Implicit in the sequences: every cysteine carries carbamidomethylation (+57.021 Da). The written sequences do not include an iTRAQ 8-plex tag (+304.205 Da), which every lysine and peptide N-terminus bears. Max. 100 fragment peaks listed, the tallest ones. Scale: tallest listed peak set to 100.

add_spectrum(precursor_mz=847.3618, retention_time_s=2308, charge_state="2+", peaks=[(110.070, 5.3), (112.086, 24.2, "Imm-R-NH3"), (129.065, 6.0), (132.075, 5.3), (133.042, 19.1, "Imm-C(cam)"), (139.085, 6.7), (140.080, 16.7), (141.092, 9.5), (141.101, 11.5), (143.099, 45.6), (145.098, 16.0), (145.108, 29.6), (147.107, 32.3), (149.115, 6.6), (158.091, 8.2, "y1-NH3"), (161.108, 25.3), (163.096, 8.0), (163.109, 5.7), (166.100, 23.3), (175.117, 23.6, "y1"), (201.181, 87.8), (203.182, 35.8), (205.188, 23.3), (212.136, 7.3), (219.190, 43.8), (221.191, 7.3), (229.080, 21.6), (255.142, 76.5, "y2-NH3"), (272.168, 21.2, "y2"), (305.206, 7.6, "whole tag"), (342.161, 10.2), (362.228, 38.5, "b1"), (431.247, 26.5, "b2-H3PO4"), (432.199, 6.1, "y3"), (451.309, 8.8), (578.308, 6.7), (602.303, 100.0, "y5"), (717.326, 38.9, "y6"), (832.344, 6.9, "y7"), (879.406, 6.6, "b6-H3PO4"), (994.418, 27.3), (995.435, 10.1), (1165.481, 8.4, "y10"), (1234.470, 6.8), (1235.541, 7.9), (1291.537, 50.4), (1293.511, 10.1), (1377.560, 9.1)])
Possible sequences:
#1 GS[+79.9663]FGEDDLGCPR	0.99
Chemical formula: C60[13C]7H105N19[15N]O27PS; Precursor error: -1.8 ppm; Matched intensity: 40%; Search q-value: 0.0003; Protein: Uncharacterized protein (Dmel\CG2871, Q9W4G9); Species: Drosophila melanogaster; Neutral mass: 1692.709 Da; Residues the ladder does not order: F3-E5, L8-G9

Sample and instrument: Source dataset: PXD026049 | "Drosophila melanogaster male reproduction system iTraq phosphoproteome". Organism of origin: Drosophila melanogaster. Male reproductive systems (testis, accessory gland, ejaculatory duct and bulb) dissected; proteins extracted, digested, iTRAQ-labelled, phosphopeptides enriched with TiO2; LC-MS/MS on Q Exactive HF. Sample details: material: male reproductive system (testis, accessory gland, ejaculatory duct, ejaculatory bulb); extract: TiO2 phosphopeptide enrichment; mixed conditions: Wolbachia wMel-infected and uninfected males, 3 replicates each. Protease for the digest: trypsin. Which instrument and fragmentation? Q Exactive HF and HCD.